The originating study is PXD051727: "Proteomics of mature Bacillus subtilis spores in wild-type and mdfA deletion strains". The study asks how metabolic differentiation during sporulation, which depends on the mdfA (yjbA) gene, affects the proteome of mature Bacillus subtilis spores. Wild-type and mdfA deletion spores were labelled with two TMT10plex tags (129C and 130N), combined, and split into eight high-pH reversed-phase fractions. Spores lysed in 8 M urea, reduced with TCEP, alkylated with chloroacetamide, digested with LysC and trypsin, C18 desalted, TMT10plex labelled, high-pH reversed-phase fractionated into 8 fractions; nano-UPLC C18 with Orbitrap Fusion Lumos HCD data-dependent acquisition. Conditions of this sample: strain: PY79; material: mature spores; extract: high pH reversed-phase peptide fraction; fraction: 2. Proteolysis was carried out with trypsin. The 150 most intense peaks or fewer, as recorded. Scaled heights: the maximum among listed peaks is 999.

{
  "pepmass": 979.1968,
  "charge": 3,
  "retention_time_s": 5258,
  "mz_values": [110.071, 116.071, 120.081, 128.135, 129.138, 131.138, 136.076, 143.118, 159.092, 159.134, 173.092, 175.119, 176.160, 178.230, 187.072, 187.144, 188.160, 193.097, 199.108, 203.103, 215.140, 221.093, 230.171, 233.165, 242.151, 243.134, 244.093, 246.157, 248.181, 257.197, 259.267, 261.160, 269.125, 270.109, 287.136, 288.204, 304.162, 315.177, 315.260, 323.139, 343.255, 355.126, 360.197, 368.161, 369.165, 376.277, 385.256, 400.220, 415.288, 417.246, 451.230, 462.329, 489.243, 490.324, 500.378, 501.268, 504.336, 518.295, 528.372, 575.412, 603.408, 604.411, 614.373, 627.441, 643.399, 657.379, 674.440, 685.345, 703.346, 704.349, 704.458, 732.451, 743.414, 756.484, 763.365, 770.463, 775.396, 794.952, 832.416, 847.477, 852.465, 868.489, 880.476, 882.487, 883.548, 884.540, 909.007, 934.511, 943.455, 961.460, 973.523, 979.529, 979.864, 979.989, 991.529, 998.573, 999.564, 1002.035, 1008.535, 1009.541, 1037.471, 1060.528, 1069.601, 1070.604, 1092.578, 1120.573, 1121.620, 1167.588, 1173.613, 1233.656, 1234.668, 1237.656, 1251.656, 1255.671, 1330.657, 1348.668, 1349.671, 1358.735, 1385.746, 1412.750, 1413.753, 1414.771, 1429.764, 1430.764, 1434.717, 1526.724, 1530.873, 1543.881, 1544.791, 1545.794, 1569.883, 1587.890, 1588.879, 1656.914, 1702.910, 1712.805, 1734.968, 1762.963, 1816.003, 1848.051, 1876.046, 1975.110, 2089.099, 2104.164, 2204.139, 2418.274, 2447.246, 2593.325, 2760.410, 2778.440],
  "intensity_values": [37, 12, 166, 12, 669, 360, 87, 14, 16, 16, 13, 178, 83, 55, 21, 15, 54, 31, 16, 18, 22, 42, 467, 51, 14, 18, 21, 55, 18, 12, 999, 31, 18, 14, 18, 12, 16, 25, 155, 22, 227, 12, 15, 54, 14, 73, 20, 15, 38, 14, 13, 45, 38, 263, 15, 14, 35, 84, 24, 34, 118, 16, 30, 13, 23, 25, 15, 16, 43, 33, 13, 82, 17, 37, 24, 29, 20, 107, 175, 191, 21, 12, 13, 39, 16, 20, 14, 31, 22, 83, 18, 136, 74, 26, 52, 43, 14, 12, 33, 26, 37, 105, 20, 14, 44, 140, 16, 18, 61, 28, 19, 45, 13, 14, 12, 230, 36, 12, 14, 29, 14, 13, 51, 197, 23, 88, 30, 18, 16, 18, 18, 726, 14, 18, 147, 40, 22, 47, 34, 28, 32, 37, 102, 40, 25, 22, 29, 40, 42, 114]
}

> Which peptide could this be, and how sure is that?
#1 (tmt)-LFIEDSGELN(deam)GK(tmt)IVEGAGETLER | confident

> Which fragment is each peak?
* 120.081 = imm(F)
* 128.135 = tag reporter
* 129.138 = tag reporter
* 131.138 = tag reporter
* 175.119 = y1
* 187.072 = int. GE
* 187.144 = int. TL-CO
* 215.140 = int. TL
* 230.171 = whole tag
* 233.165 = int. FI-CO
* 243.134 = int. IE
* 261.160 = int. FI
* 287.136 = y2-NH3
* 304.162 = y2
* 315.260 = a1
* 343.255 = b1
* 400.220 = y3-NH3
* 415.288 = int. GK(tmt)
* 417.246 = y3
* 462.329 = a2
* 490.324 = b2
* 501.268 = y4-NH3
* 518.295 = y4
* 528.372 = int. GK(tmt)I
* 575.412 = a3
* 603.408 = b3
* 604.411 = b3 isotope
* 627.441 = int. GK(tmt)IV
* 643.399 = int. LN(deam)GK(tmt)
* 704.458 = a4
* 732.451 = b4
* 775.396 = y7
* 832.416 = y8
* 847.477 = b5
* 934.511 = b6
* 943.455 = y9-H2O
* 961.460 = y9
* 973.523 = precursor-NH3+++
* 991.529 = b7
* 1060.528 = y10
* 1092.578 = a8
* 1120.573 = b8
* 1173.613 = y11
* 1233.656 = b9
* 1234.668 = b9 isotope
* 1251.656 = b20-NH3++
* 1530.873 = y12
* 1569.883 = y13-H2O
* 1587.890 = y13
* 1588.879 = y13 isotope
* 1702.910 = y14
* 1734.968 = a12
* 1762.963 = b12
* 1816.003 = y15
* 1848.051 = a13
* 1876.046 = b13
* 1975.110 = b14
* 2089.099 = y18
* 2104.164 = b15
* 2204.139 = y19
* 2418.274 = b19
* 2593.325 = y22